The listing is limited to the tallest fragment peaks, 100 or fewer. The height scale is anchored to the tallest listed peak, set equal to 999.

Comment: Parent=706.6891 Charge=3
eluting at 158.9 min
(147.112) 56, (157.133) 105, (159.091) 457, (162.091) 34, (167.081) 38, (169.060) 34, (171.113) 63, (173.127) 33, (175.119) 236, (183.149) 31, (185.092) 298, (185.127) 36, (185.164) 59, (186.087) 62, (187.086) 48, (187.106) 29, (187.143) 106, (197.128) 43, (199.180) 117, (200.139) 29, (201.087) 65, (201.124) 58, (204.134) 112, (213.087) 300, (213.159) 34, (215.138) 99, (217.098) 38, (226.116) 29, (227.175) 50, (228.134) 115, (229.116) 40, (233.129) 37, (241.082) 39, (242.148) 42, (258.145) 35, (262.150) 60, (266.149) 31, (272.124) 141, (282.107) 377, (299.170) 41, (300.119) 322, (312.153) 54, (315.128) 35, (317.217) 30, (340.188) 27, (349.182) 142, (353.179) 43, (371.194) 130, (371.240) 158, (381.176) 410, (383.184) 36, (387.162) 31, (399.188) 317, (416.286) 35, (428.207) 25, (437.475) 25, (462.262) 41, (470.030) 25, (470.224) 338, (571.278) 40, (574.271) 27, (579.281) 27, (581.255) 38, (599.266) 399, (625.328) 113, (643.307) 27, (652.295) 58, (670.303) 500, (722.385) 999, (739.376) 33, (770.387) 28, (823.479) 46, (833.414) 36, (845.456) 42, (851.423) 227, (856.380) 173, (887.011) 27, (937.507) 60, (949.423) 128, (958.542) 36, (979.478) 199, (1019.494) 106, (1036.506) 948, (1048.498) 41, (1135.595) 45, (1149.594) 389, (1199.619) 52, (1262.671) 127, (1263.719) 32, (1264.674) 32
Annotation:
y1	175.119
y2	262.150
y3	349.182
y4	462.262
y5	625.328
y6	722.385
y7	851.423
y8	979.478
y9	1036.506
y10	1149.594
y11	1262.671
b2	213.087
b3	300.119
b4	399.188
b5	470.224
b6	599.266
b7	670.303
b8	856.380
y6-NH3 2+	353.179
y7-H2O	833.414
b3-H2O	282.107
b4-H2O	381.176
b6-H2O	581.255
b7-H2O	652.295
a2	185.092
a3	272.124
a4	371.194
int(VA)	171.113
int(LS-CO)	173.127
int(GQ)	186.087
int(SV)	187.106
int(LL-CO)	199.180
int(AE)	201.087
int(LS)	201.124
int(LL)	227.175
int(ASV)	258.145
int(LGQ)	299.170
int(GQE)	315.128
imm W	159.091
Candidate sequences: {"(+26.02)-DASVAEAWLLGQEPYLSSR": 0.90}
PTMs: an acetaldehyde adduct on the N-terminus
Mass error: +1.2 ppm
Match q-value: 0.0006
Stretches of unproven order: D1-A2

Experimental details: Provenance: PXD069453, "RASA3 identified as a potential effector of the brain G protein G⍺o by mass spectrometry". In terms of species, the sample is from Mus musculus. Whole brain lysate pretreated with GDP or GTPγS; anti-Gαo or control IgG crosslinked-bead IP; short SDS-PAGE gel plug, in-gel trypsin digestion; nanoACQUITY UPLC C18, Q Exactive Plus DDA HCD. Peptides were produced with trypsin as the protease. Peptides were fragmented with HCD and the spectra were recorded on Q Exactive Plus.